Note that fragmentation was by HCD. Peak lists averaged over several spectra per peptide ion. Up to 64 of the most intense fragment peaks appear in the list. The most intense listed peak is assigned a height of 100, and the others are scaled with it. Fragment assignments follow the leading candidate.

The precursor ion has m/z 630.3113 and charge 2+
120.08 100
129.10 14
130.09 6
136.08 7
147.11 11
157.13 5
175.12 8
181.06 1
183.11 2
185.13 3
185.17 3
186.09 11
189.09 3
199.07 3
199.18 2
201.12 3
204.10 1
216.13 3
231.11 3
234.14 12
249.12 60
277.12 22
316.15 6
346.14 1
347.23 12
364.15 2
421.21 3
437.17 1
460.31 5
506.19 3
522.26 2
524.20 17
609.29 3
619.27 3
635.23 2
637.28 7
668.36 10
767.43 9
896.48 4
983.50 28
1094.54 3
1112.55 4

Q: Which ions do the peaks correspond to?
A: {"120.08": "imm(F)", "129.10": "y1-H2O", "130.09": "y1-NH3", "136.08": "imm(Y)", "147.11": "y1", "183.11": "int. LS-H2O", "201.12": "int. LS", "216.13": "y2-H2O", "234.14": "y2", "249.12": "a2", "277.12": "b2", "316.15": "int. SEV", "347.23": "y3", "364.15": "b3", "421.21": "int. VY[+44.9851]I", "437.17": "int. EVY[+44.9851]", "460.31": "y4", "522.26": "int. Y[+44.9851]ILS", "524.20": "int. SEVY[+44.9851]", "668.36": "y5", "767.43": "y6", "896.48": "y7", "983.50": "y8", "1094.54": "y9-H2O", "1112.55": "y9"}

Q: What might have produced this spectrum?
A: FESEVY[+44.9851]ILSK, confident, 99%

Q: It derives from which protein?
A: Elongation factor Tu 2 (tufB, P0CE48), residues 305 to 314 (other genes whose proteins hold it: 1).